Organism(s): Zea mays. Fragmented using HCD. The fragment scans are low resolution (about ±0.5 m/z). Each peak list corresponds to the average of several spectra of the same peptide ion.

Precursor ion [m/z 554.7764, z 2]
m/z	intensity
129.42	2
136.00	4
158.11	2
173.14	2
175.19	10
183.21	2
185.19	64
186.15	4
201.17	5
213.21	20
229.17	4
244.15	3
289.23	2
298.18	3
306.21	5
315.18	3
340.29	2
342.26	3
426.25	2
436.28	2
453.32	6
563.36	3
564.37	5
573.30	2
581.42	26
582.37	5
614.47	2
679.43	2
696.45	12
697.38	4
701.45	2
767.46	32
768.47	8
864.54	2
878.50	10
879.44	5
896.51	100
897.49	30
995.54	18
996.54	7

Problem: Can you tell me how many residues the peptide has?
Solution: Its length is 9 residues.

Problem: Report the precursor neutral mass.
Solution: 1107.538 Da, obtained as 2 × (m/z − 1.00728).

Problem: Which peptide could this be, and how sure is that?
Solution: IVEADQFMR - 99%

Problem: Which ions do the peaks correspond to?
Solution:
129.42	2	unknown
136.00	4	unknown
158.11	2	unknown
173.14	2	unknown
175.19	10	y1
183.21	2	unknown
185.19	64	a2
186.15	4	unknown
201.17	5	unknown
213.21	20	b2
229.17	4	unknown
244.15	3	unknown
289.23	2	y2-NH3
298.18	3	unknown
306.21	5	y2
315.18	3	unknown
340.29	2	unknown
342.26	3	b3
426.25	2	unknown
436.28	2	y3-NH3
453.32	6	y3
563.36	3	y4-H2O
564.37	5	y4-NH3
573.30	2	unknown
581.42	26	y4
582.37	5	y4 M+1
614.47	2	unknown
679.43	2	unknown
696.45	12	y5
697.38	4	y5 M+1
701.45	2	unknown
767.46	32	y6
768.47	8	y6 M+1
864.54	2	unknown
878.50	10	y7-H2O
879.44	5	unknown
896.51	100	y7
897.49	30	y7 M+1
995.54	18	y8
996.54	7	y8 M+1

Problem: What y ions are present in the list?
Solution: y1, y2, y3, y4, y5, y6, y7 and y8.

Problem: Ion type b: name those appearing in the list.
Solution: b2 and b3.

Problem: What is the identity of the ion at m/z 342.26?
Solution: The ion b3 gives the peak at m/z 342.26; it corresponds to the first 3 residues (IVE), charge 1+.

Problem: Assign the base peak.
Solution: The peak at m/z 896.51 is assigned to y7, which represents the last 7 residues (EADQFMR), charge 1+.